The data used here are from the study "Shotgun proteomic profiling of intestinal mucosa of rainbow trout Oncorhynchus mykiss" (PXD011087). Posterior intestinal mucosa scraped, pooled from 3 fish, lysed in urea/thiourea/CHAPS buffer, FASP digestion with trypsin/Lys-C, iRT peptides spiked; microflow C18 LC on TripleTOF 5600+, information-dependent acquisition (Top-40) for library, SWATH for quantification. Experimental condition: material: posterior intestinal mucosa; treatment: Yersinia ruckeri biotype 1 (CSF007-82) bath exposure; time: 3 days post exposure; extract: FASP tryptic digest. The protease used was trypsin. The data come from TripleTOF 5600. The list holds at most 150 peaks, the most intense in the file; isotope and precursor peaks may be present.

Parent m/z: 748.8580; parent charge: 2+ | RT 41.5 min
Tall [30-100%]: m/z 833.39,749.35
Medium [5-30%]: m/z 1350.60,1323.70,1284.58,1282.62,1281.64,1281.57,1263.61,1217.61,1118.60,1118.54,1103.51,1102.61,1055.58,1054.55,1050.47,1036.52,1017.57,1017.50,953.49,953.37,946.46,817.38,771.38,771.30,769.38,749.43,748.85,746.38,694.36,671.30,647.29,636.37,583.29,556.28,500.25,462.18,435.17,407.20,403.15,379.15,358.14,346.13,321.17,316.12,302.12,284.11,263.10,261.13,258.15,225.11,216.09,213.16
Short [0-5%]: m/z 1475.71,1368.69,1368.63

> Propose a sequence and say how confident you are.
NTYTALSVM[+15.9949]HSEK
Probability correct: 99%

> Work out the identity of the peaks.
500.25 y4, 647.29 y5, 833.39 y7, 946.46 y8, 1017.50 y9, 1118.54 y10, 216.09 b2, 1350.60 b12, 769.38 y7-CH4SO, 1054.55 y10-CH4SO, 1217.61 y11-CH4SO, 1263.61 y11-H2O, 748.85 prec²⁺

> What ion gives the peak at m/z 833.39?
Assignment for m/z 833.39: y7, i.e. the last 7 residues (SVMHSEK), charge 1+.

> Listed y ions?
y4, y5, y7, y8, y9 and y10.